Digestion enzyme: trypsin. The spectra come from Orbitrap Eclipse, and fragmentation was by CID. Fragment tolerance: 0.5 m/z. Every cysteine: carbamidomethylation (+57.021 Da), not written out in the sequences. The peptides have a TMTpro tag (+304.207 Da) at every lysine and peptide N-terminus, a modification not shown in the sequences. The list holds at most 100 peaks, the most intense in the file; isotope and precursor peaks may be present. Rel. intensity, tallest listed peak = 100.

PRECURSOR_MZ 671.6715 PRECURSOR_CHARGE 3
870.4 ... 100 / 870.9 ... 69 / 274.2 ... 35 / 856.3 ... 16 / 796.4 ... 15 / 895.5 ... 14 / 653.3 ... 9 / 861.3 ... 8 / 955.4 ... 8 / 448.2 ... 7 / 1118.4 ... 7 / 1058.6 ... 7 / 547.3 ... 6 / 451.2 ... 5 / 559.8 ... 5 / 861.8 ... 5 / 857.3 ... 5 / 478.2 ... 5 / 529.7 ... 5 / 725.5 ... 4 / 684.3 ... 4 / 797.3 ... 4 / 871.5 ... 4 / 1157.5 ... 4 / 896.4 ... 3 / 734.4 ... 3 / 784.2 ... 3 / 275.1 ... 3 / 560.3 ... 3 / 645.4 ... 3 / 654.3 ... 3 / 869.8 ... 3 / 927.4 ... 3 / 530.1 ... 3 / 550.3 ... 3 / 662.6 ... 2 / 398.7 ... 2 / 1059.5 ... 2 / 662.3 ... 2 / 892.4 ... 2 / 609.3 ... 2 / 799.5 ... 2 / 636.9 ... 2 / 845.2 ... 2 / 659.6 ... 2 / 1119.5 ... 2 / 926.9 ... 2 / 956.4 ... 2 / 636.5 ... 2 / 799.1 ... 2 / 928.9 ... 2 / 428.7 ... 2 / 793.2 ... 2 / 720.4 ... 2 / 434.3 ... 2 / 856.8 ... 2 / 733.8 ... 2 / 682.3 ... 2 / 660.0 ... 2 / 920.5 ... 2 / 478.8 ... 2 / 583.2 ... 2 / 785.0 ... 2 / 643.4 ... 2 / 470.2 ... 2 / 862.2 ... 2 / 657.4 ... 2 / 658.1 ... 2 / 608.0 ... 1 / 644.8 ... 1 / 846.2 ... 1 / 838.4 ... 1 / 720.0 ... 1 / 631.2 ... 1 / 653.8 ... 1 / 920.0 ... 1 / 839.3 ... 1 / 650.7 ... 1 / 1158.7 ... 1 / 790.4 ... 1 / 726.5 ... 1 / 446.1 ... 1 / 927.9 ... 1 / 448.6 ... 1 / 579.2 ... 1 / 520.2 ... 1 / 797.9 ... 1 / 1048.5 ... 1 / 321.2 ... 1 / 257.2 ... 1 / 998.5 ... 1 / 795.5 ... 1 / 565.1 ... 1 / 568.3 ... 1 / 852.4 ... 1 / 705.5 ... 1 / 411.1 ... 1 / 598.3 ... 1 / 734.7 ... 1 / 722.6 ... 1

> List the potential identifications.
EYGAAVYVGDHTGDVR
Reliability: 99%
Lower-ranked matches: none close

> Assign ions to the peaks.
y2 274.2
y9++ 478.2
y5 547.3
y10++ 559.8
y11++ 609.3
y6 684.3
b5 796.4
b5 isotope 797.3
y7 799.5
y8 856.3
b14-H2O++ 861.3
b14++ 870.4
b6 895.5
b6 isotope 896.4
y9 955.4
y9 isotope 956.4
b7 1058.6
b7 isotope 1059.5
y10 1118.4
y10 isotope 1119.5
b8 1157.5
b8 isotope 1158.7

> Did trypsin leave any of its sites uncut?
None present.

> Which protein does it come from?
N-formylglutamate deformylase (KY5_3630c, A0A291QAR8), residues 146 to 161.

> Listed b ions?
b5, b6, b7, b8 and b14.

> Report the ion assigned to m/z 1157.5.
It is b8 at m/z 1157.5: the first 8 residues (EYGAAVYV), charge 1+.